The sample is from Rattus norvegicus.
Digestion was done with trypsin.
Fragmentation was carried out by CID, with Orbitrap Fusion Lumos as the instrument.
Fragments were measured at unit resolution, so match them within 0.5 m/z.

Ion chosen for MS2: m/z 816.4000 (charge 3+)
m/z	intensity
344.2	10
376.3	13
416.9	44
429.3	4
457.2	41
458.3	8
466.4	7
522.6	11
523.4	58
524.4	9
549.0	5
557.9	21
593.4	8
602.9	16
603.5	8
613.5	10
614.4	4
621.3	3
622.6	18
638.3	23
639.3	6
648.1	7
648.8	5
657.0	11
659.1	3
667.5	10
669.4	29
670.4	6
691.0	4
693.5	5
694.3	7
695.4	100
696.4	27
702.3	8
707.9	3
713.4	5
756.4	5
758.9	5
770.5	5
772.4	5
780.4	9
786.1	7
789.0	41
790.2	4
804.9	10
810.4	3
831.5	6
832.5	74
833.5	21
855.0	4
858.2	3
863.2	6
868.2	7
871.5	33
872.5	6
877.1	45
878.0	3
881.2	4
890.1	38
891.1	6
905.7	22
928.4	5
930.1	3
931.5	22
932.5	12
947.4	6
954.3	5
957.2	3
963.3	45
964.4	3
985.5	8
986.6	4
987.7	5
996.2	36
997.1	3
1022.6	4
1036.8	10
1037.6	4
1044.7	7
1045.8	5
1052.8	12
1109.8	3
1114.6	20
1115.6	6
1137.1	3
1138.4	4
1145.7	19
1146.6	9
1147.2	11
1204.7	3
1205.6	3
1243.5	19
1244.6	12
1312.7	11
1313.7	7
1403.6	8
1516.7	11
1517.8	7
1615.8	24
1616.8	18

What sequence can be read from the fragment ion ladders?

Precursor m/z 816.4000 at 3+ works out to 2446.178 Da neutral mass.

y ladder, read from the C-terminal end, beginning with water plus a proton (19.018):
y1 376.3: +357.3 = K(+229.16)
y2 523.4: +147.1 = F
y3 638.3: +114.9 = D
y4 695.4: +57.1 = G
y5 832.5: +137.1 = H
y6 931.5: +99.0 = V
y7 1044.7: +113.2 = L/I
y8 1204.7: +160.0 = C(+57.02)
Intact peptide (MH+) less the final y ion: 1242.5 = a gap that this step does not resolve

In the b series, reading runs from the N-terminus and begins at a proton (1.007):
b1 344.2: +343.2 = N with the terminal +229.16
b2 457.2: +113.0 = L/I
b4 669.4: +212.2 = a gap that may be D + P, or L/I + V (this step gives no order)
b5 756.4: +87.0 = S
b6 871.5: +115.1 = D
b7 985.5: +114.0 = N
b8 1114.6: +129.1 = E
b9 1243.5: +128.9 = E
b10 1403.6: +160.1 = C(+57.02)
b11 1516.7: +113.1 = L/I
b12 1615.8: +99.1 = V

That gives (tmt)-NL[212.2 Da]SDNEEC(cam)LVHGDFK(tmt); these steps do not settle the rest. Leu and Ile weigh the same, so both are written L.

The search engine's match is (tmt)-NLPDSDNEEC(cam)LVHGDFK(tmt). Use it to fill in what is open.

212.2 = PD (calculated 212.080)
Whole peptide: calculated 2446.184 Da, measured 2446.178.

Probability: 0.99
Peak annotations: 695.4 y4; 832.5 y5; 523.4 y2; 877.1 b13²⁺; 963.3 b15²⁺; 416.9 y5²⁺; 457.2 b2; 789.0 y11²⁺; 890.1 y13²⁺; 996.2 y15²⁺; 871.5 b6; 669.4 b4; 696.4 y4+i; 1615.8 b12; 638.3 y3; 931.5 y6; 905.7 b14²⁺; 833.5 y5+i; 557.9 b8²⁺; 1114.6 b8; 1243.5 b9; 1616.8 b12+i; 622.6 b9²⁺; 602.9 y8²⁺; 376.3 y1; 1052.8 y16²⁺; 932.5 y6+i; 1244.6 b9+i; 1516.7 b11; 1036.8 b16²⁺; 667.5 y9²⁺; 613.5 b9-H2O²⁺; 344.2 b1; 524.4 y2+i; 985.5 b7; 1403.6 b10; 458.3 b2+i; 1517.8 b11+i; 1044.7 y7; 466.4 y6²⁺; 670.4 b4+i; 872.5 b6+i; 639.3 y3+i; 1115.6 b8+i; 947.4 y14²⁺; 1045.8 y7+i; 758.9 b11²⁺; 756.4 b5; 429.3 a2; 986.6 b7+i; 1204.7 y8; 621.3 y3-NH3